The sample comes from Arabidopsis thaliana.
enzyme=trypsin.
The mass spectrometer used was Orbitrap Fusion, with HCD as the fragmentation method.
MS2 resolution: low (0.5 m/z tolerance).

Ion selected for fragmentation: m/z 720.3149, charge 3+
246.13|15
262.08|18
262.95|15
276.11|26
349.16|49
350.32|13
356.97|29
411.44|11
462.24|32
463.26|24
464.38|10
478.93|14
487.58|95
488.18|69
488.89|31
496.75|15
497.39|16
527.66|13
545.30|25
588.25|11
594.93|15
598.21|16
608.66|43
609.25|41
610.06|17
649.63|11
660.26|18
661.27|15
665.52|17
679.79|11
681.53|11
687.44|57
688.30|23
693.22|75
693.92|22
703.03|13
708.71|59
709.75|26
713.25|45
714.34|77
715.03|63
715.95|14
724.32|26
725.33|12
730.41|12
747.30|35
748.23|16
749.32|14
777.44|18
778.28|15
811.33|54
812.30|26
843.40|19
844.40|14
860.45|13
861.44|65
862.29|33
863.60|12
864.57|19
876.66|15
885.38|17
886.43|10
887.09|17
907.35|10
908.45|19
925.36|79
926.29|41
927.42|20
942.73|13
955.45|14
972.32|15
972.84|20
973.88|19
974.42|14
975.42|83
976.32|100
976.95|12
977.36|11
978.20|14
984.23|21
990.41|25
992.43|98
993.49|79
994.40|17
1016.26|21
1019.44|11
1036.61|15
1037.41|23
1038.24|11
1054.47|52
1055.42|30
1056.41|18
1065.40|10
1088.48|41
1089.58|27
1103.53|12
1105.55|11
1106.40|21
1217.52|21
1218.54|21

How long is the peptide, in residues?
19 residues.

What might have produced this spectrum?
1) QSGGREDFDIENSDM[Oxidation]LSSR (very strong)

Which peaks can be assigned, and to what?
262.08 -> y2, 349.16 -> y3, 462.24 -> y4, 609.25 -> y5, 724.32 -> y6, 811.33 -> y7, 925.36 -> y8, 1054.47 -> y9, 527.66 -> y9^2, 972.32 -> y17^2, 992.43 -> b9, 496.75 -> b9^2, 1105.55 -> b10, 907.35 -> y8-H2O, 598.21 -> b6-NH3, 713.25 -> b7-NH3, 974.42 -> b9-H2O, 714.34 -> precursor-H2O^3, 350.32 -> y3 iso1, 610.06 -> y5 iso1, 725.33 -> y6 iso1, 812.30 -> y7 iso1, 926.29 -> y8 iso1, 1055.42 -> y9 iso1

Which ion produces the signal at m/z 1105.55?
The identity of the m/z 1105.55 peak is b10: the first 10 residues (QSGGREDFDI), charge 1+.

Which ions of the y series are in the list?
y2, y3, y4, y5, y6, y7, y8, y9 and y17.

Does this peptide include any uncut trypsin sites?
The missed-cleavage count is 1, with no cut after R5.

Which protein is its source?
Rho-N domain-containing protein 1, chloroplastic (RHON1, Q94K75), residues 89 to 107; the same sequence is also encoded elsewhere (other genes: 2).